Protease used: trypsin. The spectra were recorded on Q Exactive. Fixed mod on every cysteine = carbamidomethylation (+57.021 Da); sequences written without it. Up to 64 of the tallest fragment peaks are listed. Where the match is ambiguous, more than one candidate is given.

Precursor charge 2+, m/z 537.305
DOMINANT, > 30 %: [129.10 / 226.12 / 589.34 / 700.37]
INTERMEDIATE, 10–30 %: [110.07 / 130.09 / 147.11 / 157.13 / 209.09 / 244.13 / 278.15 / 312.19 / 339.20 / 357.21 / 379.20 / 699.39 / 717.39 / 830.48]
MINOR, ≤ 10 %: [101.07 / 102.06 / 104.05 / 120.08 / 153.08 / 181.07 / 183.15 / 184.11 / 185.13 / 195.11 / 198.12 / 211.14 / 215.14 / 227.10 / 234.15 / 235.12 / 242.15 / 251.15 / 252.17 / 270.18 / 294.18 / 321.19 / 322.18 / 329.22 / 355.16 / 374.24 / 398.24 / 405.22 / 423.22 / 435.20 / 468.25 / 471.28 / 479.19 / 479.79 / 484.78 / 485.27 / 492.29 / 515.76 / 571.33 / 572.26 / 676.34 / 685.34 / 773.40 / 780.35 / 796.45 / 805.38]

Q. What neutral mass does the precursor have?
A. 1072.595 Da, found by subtracting 1.00728 from the m/z and multiplying the difference by 2.

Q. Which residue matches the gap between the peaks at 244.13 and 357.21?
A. The step is 113.08; leucine or isoleucine (L/I) has residue mass 113.08 and matches it.

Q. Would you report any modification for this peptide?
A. No reportable modification.

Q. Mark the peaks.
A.
147.11 → y1
278.15 → y2
379.20 → y3
492.29 → y4
589.34 → y5
717.39 → y6
830.48 → y7
479.79 → y8++
244.13 → b2
357.21 → b3
485.27 → b4
796.45 → b7
129.10 → y1-H2O
130.09 → y1-NH3
699.39 → y6-H2O
700.37 → y6-NH3
471.28 → y8-NH3++
226.12 → b2-H2O
227.10 → b2-NH3
339.20 → b3-H2O
468.25 → b4-NH3
329.22 → a3
183.15 → PL-CO internal
211.14 → PL internal
215.14 → LT internal
242.15 → LQ internal
294.18 → PLT-H2O internal
312.19 → PLT internal
101.07 → Q immonium
104.05 → M immonium

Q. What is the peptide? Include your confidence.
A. DKLQPLTMK (very strong)

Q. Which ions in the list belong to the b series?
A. b2, b3, b4 and b7.